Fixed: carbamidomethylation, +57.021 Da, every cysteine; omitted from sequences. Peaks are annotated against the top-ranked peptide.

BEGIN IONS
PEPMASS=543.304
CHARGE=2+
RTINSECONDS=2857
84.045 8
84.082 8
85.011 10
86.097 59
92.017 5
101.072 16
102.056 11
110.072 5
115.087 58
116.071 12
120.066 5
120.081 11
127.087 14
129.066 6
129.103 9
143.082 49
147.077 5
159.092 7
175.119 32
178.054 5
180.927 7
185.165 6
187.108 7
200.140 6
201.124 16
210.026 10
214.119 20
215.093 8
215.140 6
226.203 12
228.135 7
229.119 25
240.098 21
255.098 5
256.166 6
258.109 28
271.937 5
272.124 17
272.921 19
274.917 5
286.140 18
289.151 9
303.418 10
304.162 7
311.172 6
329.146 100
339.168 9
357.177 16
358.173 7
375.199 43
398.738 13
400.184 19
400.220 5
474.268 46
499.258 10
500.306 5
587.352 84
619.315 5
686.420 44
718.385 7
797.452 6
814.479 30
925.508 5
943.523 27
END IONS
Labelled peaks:
y1 +R: 175.119
y2 +E: 304.162
y3 +A: 375.199
y4 +V: 474.268
y5 +L: 587.352
y6 +V: 686.420
y7 +Q: 814.479
y8 +E: 943.523
b1 +[Carbamyl]-V: 143.082
b2 +E: 272.124
b3 +Q: 400.184
y3-NH3: 358.173
y7-NH3: 797.452
y7-H2O^2+: 398.738
y8-H2O: 925.508
a1: 115.087
internal QV-CO: 200.140
internal QV: 228.135
internal EQ-H2O: 240.098
internal EQ: 258.109
internal EQV-H2O: 339.168
internal EQV: 357.177
Imm-E-H2O: 84.045
Imm-L/I: 86.097
Imm-Q: 101.072
Imm-E: 102.056
Rank 1: [Carbamyl]-VEQVLVAER, probability 0.90
Calculated mass: 1084.5877 Da; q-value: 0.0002; From protein: Putative Outer membrane efflux protein (NITINOP_3265, A0A0S4KXZ3); Protein's organism: Candidatus Nitrospira; Measured neutral mass: 1084.593 Da

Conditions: Species: Candidatus Nitrospira inopinata. Cells lysed in urea/thiourea, reduced with DTT, alkylated with iodoacetamide, trypsin digested, desalted on C18 ZipTips; nanoLC-MS on Q Exactive HF, Orbitrap MS 350-1550 m/z at 120,000 resolution. Digestion protease: trypsin. How were the spectra acquired? On Q Exactive HF, using HCD.